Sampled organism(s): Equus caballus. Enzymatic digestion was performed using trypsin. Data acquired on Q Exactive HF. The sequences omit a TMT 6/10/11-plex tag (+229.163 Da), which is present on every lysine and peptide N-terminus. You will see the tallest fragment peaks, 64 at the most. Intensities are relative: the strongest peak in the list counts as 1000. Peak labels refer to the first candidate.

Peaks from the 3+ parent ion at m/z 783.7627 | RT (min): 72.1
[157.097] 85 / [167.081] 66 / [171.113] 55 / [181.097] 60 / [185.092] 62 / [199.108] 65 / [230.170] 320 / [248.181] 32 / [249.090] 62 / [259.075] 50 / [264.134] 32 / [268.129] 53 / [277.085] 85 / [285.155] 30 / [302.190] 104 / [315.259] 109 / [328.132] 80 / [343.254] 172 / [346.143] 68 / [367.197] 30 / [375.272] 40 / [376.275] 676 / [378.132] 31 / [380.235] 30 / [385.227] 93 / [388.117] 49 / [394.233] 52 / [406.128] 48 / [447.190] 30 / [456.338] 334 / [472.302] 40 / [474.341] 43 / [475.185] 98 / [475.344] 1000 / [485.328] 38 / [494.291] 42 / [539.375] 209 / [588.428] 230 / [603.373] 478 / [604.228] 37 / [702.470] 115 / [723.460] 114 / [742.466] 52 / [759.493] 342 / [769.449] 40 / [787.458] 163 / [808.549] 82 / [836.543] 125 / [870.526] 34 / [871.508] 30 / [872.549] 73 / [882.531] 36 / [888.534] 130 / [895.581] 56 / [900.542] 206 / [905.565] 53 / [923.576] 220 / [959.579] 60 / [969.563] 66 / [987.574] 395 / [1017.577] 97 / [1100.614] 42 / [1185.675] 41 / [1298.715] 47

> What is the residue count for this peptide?
17 amino acid residues.

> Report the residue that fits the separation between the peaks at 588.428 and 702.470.
Measured gap 114.042 versus residue mass 114.043: a match to asparagine (N).

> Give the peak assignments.
int PS-CO (157.097), int PS-H2O (167.081), int PT-CO (171.113), int PT-H2O (181.097), int PS (185.092), int PT (199.108), whole tag (230.170), int TM[Oxidation] (249.090), int M[Oxidation]E-H2O (259.075), int M[Oxidation]E (277.085), int GNI (285.155), a1 (315.259), int PTM[Oxidation]-H2O (328.132), b1 (343.254), int PTM[Oxidation] (346.143), y1 (376.275), int TM[Oxidation]E (378.132), int M[Oxidation]EE-H2O (388.117), int M[Oxidation]EE (406.128), b2 (456.338), int PTM[Oxidation]E (475.185), y2 (475.344), b3-CH4SO (539.375), y3 (588.428), b3 (603.373), int PTM[Oxidation]EE (604.228), y4 (702.470), b5-CH4SO (723.460), y5-NH3 (742.466), y5 (759.493), b5-H2O (769.449), b5 (787.458), b6-CH4SO (836.543), y6-H2O (870.526), y6-NH3 (871.508), a6 (872.549), b6-H2O (882.531), y6 (888.534), b6 (900.542), b7-CH4SO (923.576), a7 (959.579), b7-H2O (969.563), b7 (987.574), y7 (1017.577), y8-CH4SO (1100.614), b9 (1185.675), y10-CH4SO (1298.715)

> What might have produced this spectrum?
ILM[Oxidation]PSLSPTM[Oxidation]EEGNIVK
Match confidence: firm, 99%
Lower-ranked matches: none in contention

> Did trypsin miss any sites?
Missed sites: 0.